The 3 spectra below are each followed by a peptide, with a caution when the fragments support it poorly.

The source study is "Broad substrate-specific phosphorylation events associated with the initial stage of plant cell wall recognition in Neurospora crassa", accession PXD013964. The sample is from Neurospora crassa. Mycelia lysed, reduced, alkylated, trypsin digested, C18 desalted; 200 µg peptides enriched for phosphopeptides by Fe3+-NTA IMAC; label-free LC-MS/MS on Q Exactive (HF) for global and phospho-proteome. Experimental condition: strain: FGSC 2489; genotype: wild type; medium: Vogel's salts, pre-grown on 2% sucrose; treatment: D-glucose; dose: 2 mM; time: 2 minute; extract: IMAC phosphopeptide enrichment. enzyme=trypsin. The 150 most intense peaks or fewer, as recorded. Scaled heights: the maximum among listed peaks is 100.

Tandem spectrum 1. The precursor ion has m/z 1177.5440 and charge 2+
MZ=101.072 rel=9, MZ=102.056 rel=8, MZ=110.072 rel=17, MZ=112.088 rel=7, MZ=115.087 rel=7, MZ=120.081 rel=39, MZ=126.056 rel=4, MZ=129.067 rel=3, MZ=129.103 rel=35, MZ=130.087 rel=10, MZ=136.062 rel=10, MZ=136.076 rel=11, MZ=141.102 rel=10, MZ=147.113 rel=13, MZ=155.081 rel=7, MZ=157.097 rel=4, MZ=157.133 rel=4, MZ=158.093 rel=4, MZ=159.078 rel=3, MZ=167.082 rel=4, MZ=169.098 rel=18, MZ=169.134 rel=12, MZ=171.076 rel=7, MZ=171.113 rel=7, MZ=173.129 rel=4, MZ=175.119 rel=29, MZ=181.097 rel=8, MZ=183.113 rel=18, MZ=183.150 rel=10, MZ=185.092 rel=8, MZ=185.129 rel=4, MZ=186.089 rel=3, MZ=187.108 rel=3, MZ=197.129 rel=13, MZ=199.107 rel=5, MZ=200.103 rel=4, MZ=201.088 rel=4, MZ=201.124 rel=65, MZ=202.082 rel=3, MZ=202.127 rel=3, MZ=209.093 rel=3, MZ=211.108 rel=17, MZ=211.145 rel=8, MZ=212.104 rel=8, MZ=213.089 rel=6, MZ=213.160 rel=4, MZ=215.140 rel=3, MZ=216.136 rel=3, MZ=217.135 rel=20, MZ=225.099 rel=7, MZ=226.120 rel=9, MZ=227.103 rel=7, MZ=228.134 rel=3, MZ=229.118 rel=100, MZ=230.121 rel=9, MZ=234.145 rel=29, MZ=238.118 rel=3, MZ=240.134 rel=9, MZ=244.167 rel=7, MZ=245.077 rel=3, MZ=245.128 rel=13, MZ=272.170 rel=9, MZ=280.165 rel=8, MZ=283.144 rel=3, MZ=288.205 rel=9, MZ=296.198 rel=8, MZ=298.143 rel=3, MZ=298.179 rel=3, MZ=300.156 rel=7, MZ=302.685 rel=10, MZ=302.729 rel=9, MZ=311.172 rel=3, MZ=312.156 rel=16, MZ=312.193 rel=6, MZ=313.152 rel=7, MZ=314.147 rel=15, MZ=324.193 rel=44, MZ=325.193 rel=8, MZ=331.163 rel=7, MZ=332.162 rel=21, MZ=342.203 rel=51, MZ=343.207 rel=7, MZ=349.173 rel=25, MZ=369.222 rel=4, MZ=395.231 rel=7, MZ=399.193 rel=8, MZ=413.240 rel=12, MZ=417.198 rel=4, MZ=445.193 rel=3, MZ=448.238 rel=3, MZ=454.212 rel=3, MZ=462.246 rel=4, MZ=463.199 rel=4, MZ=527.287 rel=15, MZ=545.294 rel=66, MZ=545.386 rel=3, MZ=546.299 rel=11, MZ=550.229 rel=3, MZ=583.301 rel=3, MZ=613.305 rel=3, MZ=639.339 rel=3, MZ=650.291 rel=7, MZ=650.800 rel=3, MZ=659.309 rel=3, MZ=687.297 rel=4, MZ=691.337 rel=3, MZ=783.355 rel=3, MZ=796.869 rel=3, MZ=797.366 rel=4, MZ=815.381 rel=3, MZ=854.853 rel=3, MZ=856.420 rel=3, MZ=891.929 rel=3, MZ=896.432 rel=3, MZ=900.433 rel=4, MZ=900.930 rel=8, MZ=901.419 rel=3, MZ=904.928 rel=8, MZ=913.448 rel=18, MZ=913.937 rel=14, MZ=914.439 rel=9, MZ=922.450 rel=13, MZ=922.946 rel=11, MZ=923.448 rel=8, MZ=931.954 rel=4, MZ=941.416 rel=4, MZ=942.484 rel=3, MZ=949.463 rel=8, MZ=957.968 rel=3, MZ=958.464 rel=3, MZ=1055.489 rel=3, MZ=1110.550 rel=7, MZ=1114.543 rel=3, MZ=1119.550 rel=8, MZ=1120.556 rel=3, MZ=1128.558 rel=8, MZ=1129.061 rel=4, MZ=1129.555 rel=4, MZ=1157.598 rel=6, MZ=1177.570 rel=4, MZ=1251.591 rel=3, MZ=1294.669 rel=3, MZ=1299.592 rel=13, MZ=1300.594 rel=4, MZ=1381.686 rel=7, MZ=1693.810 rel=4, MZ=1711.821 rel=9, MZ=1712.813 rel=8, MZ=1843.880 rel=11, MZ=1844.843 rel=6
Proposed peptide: EVLAPFSMSHTNGRTT[Phospho]PVDSK
ID confidence: likely, 75%
Alternatives: EVLAPFSMSHTNGRT[Phospho]TPVDSK (unlikely, 10%); EVLAPFSMSHT[Phospho]NGRTTPVDSK (unlikely, 10%)
The doubt is over which residue is modified.
Peak identities (top candidate): y(1) = 147.11; y(2) = 234.15; y(3) = 349.17; y(4) = 448.24; y(5) = 545.29; b(2) = 229.12; b(3) = 342.20; b(4) = 413.24; y(1)-H2O = 129.10; y(1)-NH3 = 130.09; y(2)-H2O = 216.14; y(3)-H2O = 331.16; y(5)-H2O = 527.29; y(11)-H3PO4 = 1157.60; y(13)-H3PO4 = 1381.69; y(17)-H3PO4 = 1843.88; y(17)-H3PO4^2 = 922.45; y(18)-H3PO4^2 = 957.97; b(2)-H2O = 211.11; b(3)-H2O = 324.19; b(4)-H2O = 395.23; b(16)-H3PO4 = 1711.82; b(16)-H3PO4^2 = 856.42; a(1) = 102.06; a(2) = 201.12; p-H3PO4^2 = 1128.56; internal AP-CO = 141.10; internal LA-CO = 157.13; internal AP = 169.10; internal PV-CO = 169.13; internal LA = 185.13; internal PV = 197.13; internal VL = 213.16; internal PF-CO = 217.14; internal SH = 225.10; internal PF = 245.13; internal PVD = 312.16; internal PFS = 332.16; internal PFSM = 463.20; internal PFSMSH = 687.30; Imm-H = 110.07; Imm-R-NH3 = 112.09; Imm-F = 120.08; a(2) isotope = 202.13; b(2) isotope = 230.12; b(3)-H2O isotope = 325.19; b(3) isotope = 343.21; y(5) isotope = 546.30; y(17)-H3PO4^2 isotope = 922.95; y(17)-H3PO4^2 2nd isotope = 923.45; y(18)-H3PO4^2 isotope = 958.46; p-H3PO4^2 isotope = 1129.06; p-H3PO4^2 2nd isotope = 1129.56; b(16)-H3PO4 isotope = 1712.81

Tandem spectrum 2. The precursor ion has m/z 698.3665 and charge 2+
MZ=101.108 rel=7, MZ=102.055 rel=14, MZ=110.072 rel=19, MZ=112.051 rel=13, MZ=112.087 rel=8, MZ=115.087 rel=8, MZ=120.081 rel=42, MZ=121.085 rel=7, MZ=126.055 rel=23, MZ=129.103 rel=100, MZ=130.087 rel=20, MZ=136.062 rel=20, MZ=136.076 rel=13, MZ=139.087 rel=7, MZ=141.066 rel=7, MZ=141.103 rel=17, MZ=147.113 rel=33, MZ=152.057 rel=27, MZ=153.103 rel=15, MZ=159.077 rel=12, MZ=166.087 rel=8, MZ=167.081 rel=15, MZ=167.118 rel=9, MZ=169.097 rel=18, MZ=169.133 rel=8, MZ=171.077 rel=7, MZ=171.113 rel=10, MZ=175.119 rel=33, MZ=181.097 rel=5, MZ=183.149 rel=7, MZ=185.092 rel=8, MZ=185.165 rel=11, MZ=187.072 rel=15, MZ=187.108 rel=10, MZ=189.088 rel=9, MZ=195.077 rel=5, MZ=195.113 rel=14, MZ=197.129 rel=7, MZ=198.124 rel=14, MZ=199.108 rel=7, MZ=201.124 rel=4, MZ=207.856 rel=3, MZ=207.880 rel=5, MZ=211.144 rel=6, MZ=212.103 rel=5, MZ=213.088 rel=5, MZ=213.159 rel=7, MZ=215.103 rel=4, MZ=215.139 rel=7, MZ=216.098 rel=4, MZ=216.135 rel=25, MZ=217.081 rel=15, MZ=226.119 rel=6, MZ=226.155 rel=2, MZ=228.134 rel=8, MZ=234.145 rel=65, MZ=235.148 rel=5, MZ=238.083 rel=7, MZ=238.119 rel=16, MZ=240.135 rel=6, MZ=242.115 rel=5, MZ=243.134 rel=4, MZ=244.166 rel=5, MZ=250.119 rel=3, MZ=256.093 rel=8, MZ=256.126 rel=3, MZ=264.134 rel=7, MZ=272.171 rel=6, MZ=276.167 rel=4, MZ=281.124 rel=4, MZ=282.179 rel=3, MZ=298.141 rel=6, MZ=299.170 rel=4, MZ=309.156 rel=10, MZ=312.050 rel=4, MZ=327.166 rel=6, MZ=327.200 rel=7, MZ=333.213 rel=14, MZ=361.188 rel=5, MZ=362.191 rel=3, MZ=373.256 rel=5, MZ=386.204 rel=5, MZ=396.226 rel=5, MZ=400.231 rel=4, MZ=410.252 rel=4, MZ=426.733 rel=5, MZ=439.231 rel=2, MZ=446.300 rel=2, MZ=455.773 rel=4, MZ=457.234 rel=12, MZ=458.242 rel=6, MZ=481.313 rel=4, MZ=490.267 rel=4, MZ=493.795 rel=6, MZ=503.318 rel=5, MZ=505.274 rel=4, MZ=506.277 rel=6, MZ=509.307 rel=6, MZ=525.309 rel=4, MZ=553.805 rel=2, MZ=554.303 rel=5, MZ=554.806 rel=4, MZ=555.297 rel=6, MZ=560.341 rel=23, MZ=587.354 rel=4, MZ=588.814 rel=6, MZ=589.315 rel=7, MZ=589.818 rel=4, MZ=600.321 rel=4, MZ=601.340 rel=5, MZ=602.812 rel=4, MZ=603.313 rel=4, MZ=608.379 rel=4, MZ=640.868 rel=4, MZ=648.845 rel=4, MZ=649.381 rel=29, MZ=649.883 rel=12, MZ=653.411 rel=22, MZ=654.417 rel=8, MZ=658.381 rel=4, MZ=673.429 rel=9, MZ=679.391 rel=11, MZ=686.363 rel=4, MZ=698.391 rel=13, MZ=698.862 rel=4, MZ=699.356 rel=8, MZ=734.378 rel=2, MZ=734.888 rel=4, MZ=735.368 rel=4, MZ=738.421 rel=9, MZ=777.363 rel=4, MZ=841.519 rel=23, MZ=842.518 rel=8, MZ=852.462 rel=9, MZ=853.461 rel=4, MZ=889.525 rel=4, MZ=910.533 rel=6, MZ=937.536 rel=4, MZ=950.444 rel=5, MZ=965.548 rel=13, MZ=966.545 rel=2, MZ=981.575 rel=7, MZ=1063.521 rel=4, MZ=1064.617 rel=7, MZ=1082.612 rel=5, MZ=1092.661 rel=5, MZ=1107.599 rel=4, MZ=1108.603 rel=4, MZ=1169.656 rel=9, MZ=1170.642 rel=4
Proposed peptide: KSTAS[Phospho]PAIGGLVSK
ID confidence: probable, 95%
Peak identities: y(1) = 147.11; y(2) = 234.15; y(3) = 333.21; y(4) = 446.30; y(5) = 503.32; y(6) = 560.34; y(7) = 673.43; y(9) = 841.52; b(2) = 216.14; b(10) = 950.44; b(11) = 1063.52; y(1)-H2O = 129.10; y(1)-NH3 = 130.09; y(10)-H3PO4 = 910.53; y(10)-H3PO4^2 = 455.77; y(11)-H3PO4 = 981.58; y(12)-H3PO4 = 1082.61; y(13)-H3PO4 = 1169.66; b(2)-H2O = 198.12; b(2)-NH3 = 199.11; b(3)-H2O = 299.17; b(5)-H3PO4 = 457.23; b(8)-H3PO4 = 738.42; b(10)-H3PO4 = 852.46; b(10)-H3PO4^2 = 426.73; b(11)-H3PO4 = 965.55; b(12)-H3PO4 = 1064.62; a(1) = 101.11; p-H3PO4^2 = 649.38; internal IGG = 228.13; internal PAI = 282.18; internal PAIGG = 396.23; internal PAIGGL = 509.31; y(2) isotope = 235.15; b(5)-H3PO4 isotope = 458.24; p-H3PO4^2 isotope = 649.88; y(9) isotope = 842.52; b(10)-H3PO4 isotope = 853.46; b(11)-H3PO4 isotope = 966.55

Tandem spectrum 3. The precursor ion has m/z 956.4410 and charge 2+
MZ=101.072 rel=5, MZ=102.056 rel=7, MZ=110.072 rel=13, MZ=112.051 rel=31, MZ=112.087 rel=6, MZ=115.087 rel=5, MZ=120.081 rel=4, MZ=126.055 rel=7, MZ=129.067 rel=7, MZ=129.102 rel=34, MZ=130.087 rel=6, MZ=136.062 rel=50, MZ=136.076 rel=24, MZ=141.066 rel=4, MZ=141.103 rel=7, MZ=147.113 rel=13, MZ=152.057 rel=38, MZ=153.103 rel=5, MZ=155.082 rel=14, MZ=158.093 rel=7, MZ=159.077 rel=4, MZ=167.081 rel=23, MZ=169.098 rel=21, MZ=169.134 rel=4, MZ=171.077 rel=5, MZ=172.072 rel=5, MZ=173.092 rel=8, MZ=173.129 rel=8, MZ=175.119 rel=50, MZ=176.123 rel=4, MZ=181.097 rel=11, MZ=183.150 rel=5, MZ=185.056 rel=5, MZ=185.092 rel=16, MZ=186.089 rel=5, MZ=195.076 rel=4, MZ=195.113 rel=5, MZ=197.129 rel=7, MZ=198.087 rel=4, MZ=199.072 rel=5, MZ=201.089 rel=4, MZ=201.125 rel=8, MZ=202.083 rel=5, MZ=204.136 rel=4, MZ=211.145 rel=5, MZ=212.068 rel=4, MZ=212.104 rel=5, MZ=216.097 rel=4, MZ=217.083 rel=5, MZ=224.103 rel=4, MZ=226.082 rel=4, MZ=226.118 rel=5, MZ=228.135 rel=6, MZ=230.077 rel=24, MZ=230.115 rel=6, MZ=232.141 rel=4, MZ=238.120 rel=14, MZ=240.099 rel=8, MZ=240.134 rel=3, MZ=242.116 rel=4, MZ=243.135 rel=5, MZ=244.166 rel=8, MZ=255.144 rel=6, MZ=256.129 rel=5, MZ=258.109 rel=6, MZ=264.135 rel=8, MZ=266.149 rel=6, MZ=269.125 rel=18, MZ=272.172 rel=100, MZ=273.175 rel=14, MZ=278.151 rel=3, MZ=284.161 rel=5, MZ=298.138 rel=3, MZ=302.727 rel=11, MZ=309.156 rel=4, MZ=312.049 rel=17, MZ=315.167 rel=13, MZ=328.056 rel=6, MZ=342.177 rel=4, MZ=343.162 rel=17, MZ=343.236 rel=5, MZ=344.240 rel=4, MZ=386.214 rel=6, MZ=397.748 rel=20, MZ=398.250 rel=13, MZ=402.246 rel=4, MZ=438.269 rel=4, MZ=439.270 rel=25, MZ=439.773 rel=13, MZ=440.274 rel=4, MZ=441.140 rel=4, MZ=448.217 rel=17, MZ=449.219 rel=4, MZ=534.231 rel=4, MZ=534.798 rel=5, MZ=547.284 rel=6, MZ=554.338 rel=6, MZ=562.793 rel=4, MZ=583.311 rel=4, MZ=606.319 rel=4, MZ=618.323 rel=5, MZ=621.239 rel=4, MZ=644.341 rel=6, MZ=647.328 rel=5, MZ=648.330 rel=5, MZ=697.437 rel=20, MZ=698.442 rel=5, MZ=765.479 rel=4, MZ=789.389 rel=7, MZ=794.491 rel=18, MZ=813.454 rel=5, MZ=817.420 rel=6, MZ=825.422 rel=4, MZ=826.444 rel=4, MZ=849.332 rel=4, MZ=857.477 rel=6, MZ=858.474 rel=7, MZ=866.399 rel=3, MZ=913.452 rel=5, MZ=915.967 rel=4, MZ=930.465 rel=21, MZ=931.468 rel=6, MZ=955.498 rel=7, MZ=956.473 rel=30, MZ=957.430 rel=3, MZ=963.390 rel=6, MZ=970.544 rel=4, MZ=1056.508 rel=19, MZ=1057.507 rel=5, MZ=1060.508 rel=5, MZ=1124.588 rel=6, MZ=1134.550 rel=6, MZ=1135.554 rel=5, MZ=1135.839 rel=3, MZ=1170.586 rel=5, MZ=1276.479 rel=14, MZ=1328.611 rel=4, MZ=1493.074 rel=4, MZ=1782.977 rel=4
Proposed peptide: SLNATTGIGS[Phospho]PNTAVGSER
ID confidence: probable, 85%
Alternatives: another sequence or form (unlikely, 15%)
Peak identities: y(1) = 175.12; y(4) = 448.22; y(5) = 547.28; y(6) = 618.32; y(9) = 930.47; b(2) = 201.13; b(3) = 315.17; y(1)-NH3 = 158.09; y(11)-H3PO4 = 1056.51; b(3)-NH3 = 298.14; a(2) = 173.13; Imm-E = 102.06; Imm-R-NH3 = 112.09; y(1) isotope = 176.12; y(4) isotope = 449.22; y(9) isotope = 931.47; y(11)-H3PO4 isotope = 1057.51